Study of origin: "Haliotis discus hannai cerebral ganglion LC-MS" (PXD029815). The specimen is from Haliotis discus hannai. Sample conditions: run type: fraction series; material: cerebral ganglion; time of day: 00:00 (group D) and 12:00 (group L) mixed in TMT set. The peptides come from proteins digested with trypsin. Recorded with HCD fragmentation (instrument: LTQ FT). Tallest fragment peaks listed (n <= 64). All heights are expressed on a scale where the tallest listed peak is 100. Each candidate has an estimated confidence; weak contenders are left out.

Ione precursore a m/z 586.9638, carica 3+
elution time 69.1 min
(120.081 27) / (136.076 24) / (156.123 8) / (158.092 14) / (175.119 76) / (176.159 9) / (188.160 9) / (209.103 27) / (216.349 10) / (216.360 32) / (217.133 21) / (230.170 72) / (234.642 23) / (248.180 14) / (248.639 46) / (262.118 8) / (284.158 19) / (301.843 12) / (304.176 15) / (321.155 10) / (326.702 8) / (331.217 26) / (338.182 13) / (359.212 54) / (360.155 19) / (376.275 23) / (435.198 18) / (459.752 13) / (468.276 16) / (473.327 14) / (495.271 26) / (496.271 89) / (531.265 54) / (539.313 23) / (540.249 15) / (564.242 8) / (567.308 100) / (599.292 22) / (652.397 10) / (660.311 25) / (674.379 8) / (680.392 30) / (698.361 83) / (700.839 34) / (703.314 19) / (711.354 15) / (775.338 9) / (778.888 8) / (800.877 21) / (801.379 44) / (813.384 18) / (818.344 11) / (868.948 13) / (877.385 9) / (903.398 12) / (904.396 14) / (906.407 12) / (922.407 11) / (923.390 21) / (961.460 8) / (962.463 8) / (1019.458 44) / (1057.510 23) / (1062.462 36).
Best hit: (tmt)-EHAIPFDVFNYR + a sodium ion in place of a proton (+21.982 Da) (site open)
Estimated probability: 90%
Next best: none found
Protein match: Hemocyanin type 1 (A0A7R6RYX0)
Position in protein: 1115-1126
Measured neutral mass: 1757.870 Da
Peaks accounted for: 120.08: F immonium, 136.08: Y immonium, 158.09: y1-NH3, 175.12: y1, 209.10: int. HA, 230.17: whole tag, 248.64: b2++, 262.12: int. FN, 284.16: b3++, 321.16: y2-NH3, 331.22: a1, 338.18: y2, 359.21: b1, 435.20: y3-NH3, 468.28: a2, 496.27: b2, 531.27: b7++, 539.31: a3, 540.25: y8++, 567.31: b3, 599.29: y4, 652.40: a4, 680.39: b4, 698.36: y5, 700.84: y11++, 711.35: b10++, 818.34: y6-NH3, 1062.46: y8-NH3